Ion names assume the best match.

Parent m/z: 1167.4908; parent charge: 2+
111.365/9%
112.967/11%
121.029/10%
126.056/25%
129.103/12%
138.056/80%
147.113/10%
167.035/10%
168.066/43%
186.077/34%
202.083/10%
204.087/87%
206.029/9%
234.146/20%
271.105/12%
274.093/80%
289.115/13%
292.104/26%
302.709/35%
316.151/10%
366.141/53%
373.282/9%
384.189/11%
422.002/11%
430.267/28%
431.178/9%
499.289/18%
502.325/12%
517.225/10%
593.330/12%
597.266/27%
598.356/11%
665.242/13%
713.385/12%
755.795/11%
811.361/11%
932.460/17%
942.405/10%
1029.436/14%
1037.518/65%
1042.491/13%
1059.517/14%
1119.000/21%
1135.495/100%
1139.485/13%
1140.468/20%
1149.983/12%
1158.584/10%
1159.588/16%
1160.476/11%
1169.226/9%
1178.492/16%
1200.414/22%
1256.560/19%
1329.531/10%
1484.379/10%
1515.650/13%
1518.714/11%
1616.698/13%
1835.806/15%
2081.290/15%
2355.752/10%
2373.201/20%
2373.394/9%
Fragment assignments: y(1) 147.113, y(2) 234.146, y(4) 430.267, y(5) 597.266, y(7) 811.361, y(8) 942.405, y(9) 1029.436, y(11) 1256.560, b(2) 202.083, b(3) 289.115, b(5) 517.225, y(1)-H2O 129.103, y(5)-H3PO4 499.289, y(6)-H3PO4 598.356, y(7)-H3PO4 713.385, y(10)-H3PO4 1059.517, y(10)-H2O 1139.485, y(10)-NH3 1140.468, y(11)-H3PO4 1158.584, b(3)-H2O 271.105, b(4)-H2O 384.189, int SLD 316.151, int SLDD 431.178
Match: SNSLDDSTEEVQSMDVS(ph)PVSK
ID confidence: 99%
Precursor mass error: +2.3 ppm | Share of listed intensity explained: 24% | Source protein: MAP7 domain-containing protein 2 (MAP7D2, Q96T17) | Residues: 634-654 | Neutral mass: 2332.967 Da

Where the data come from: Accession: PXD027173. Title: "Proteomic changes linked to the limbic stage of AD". The sample was sourced from Homo sapiens. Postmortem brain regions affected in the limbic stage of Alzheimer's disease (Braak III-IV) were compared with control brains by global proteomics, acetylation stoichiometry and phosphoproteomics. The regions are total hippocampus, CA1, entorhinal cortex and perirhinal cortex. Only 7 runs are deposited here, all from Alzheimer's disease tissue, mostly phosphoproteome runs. The sample: material: brain tissue, perirhinal cortex; clinical group: Alzheimer's disease (Braak stage III-IV); extract: Fe(III)-IMAC phosphopeptide enrichment. For digestion, trypsin was used. The mass spectrometer used was Q Exactive HF, with HCD as the fragmentation method.